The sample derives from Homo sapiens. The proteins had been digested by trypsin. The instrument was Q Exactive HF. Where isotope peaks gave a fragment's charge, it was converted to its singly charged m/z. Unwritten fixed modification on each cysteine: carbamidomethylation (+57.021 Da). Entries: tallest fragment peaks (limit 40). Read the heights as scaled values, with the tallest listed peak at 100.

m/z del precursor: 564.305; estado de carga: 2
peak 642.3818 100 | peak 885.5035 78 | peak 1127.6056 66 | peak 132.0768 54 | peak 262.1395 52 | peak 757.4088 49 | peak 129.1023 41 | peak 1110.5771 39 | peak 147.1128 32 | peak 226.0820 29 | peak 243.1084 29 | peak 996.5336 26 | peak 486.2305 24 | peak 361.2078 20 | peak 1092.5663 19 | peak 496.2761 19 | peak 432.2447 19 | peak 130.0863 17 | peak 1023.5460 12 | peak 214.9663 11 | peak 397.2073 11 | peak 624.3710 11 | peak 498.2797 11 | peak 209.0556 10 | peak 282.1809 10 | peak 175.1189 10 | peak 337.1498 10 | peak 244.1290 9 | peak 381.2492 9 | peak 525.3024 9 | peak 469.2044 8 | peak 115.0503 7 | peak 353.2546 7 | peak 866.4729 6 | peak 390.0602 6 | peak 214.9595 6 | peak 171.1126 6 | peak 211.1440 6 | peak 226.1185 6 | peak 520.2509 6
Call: NQKDPLAVDK, confident, 99%
Mods: none; Molecular formula: C48H82N14O17; Matched intensity: 76%; Backbone bonds with an ion: 7 of 9; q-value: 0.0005; Protein's organism: Homo sapiens; Observed mass: 1126.595 Da; Termini: one end was not made by the enzyme; Order taken from the database: N1-Q2, P5-L6
Fragment ions: y1-H2O = 129.1023, y1-NH3 = 130.0863, y1 = 147.1128, internal AV = 171.1126, internal PL = 211.1440, b2-NH3 = 226.0820, b2 = 243.1084, y2-H2O = 244.1290, y2 = 262.1395, internal PLA = 282.1809, y3 = 361.2078, internal PLAV = 381.2492, internal DPLA = 397.2073, y4 = 432.2447, b4-NH3 = 469.2044, b4 = 486.2305, internal PLAVD = 496.2761, y9-H2O^2 = 498.2797, y6-H2O = 624.3710, y6 = 642.3818, y7 = 757.4088, b8 = 866.4729, y8 = 885.5035, y9-NH3 = 996.5336, prec = 1127.6056